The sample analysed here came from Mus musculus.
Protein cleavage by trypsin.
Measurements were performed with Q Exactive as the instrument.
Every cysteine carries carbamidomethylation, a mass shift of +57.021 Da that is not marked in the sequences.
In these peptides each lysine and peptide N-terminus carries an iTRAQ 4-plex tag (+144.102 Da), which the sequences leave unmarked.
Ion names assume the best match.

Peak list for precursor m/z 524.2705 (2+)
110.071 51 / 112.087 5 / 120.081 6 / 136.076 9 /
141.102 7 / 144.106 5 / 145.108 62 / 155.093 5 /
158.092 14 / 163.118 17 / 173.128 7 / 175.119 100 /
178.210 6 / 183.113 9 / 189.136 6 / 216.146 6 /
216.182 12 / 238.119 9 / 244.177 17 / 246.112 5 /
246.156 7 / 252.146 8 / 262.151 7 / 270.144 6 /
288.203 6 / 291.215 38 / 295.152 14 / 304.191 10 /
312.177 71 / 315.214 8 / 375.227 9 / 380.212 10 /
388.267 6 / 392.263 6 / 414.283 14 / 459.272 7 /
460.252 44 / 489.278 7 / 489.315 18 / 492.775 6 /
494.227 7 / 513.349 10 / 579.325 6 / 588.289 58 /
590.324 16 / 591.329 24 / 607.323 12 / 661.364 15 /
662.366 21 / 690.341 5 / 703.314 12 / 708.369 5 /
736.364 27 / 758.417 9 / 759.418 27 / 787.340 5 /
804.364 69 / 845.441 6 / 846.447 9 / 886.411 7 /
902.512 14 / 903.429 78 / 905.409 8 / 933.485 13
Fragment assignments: 110.07 immonium H, 112.09 immonium R-NH3, 120.08 immonium F, 145.11 tag ion, 158.09 y1-NH3, 175.12 y1, 216.18 a1, 244.18 b1, 295.15 y2-NH3, 312.18 y2, 460.25 b3, 579.33 a4, 588.29 y4, 607.32 b4, 703.31 y5, 708.37 a5, 736.36 b5, 787.34 y6-NH3, 804.36 y6
Ranking:
1. VTDFEHR (high)
Modified residues: only the fixed ones; Molecular formula: C43[13C]3H70N13[15N]O14; Mass error: -0.2 ppm; Intensity explained: 53%; Cleavages seen: 6 of 6; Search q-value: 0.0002; Protein: ATP-dependent 6-phosphofructokinase, platelet type (Pfkp, Q9WUA3); Position in protein: 737-743; Organism: Mus musculus; Stretches of unproven order: none